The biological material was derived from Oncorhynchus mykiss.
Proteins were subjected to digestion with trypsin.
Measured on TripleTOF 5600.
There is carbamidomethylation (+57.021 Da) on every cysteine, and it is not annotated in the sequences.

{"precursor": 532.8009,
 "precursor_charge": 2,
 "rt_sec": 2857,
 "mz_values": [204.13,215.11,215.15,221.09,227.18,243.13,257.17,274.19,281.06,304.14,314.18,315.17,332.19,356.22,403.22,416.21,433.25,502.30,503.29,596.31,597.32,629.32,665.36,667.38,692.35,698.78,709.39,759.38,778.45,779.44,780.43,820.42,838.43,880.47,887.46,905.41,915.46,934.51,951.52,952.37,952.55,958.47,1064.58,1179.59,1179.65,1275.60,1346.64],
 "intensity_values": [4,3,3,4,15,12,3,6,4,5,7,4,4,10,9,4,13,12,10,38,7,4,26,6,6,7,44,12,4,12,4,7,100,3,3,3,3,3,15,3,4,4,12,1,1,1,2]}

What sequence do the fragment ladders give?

The neutral mass is 1063.587 Da for the 2+ precursor at m/z 532.8009.

The y ladder begins at 19.018 (water plus a proton) and is read from the C-terminus:
y2 204.13: +185.11 = perhaps G + K (order unknown)
y3 332.19: +128.06 = Q
y4 433.25: +101.06 = T
y5 596.31: +163.06 = Y
y6 709.39: +113.08 = L/I
y7 838.43: +129.04 = E
y8 951.52: +113.09 = L/I
Gap from the last y ion to MH+: 113.07 = L/I

Reading the b ions from the N-terminus, with a proton (1.007) as the start:
b2 227.18: +226.17 = possibly L/I + L/I
b3 356.22: +129.04 = E

Result: LLELYTQ[gap 185.11], incomplete where a mass is shown. Read L as L or I.

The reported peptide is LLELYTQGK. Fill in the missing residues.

GK weighs 185.116, for the gap of 185.11.
The peptide's calculated mass is 1063.591 Da.

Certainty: high
Marked peaks: [(204.13, "y2+"), (227.18, "b2+"), (314.18, "y3-H2O+"), (315.17, "y3-NH3+"), (332.19, "y3+"), (356.22, "b3+"), (416.21, "y4-NH3+"), (433.25, "y4+"), (596.31, "y5+"), (692.35, "y6-NH3+"), (709.39, "y6+"), (820.42, "y7-H2O+"), (838.43, "y7+"), (951.52, "y8+")]